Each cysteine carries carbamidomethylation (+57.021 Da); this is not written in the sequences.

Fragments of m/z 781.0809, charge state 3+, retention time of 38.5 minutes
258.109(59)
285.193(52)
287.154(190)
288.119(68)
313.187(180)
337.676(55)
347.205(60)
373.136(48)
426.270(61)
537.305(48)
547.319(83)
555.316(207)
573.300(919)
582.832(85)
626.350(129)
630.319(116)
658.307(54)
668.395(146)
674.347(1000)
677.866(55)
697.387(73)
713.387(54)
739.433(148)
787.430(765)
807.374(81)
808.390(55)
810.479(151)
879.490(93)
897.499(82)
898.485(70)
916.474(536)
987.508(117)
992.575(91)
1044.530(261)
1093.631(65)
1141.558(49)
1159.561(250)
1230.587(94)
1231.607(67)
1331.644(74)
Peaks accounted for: y_3 +TAR (347.205), y_5 +PE (573.300), y_5++ (287.154), y_6 +T (674.347), y_6++ (337.676), y_7 +I (787.430), y_8 +E (916.474), y_9 +A (987.508), y_10 +G (1044.530), y_11 +D (1159.561), y_12 +A (1230.587), y_13 +T (1331.644), b_4 (313.187), b_5 +L (426.270), b_6 +E (555.316), b_7 +L (668.395), b_8 +A (739.433), b_9 +A (810.479), b_10 +S (897.499), y_11-H2O (1141.558), b_6-H2O (537.305), b_10-H2O (879.490), b_11-H2O (992.575), b_12-H2O (1093.631), a_4 (285.193), int GAE (258.109), int TAD (288.119), int DGAE (373.136)
Ranking: {"ALGALELAASLTADGAEITPETAR": 0.99}
Mods: none; Calculated monoisotopic mass: 2340.2173 Da; Error: +1.5 ppm; Backbone bonds with an ion: 17 of 23; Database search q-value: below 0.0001; Precursor neutral mass: 2340.221 Da; Residues the ladder does not order: A1-A4, P20-E21, T22-R24

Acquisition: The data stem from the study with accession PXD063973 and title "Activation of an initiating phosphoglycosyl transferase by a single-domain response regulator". Sample source (organism): Myxococcus xanthus DK 1622. Experimental condition: strain: DK1622 background; material: cells. Proteins were proteolysed with trypsin. Fragmentation by HCD; spectra measured on Orbitrap Exploris 480.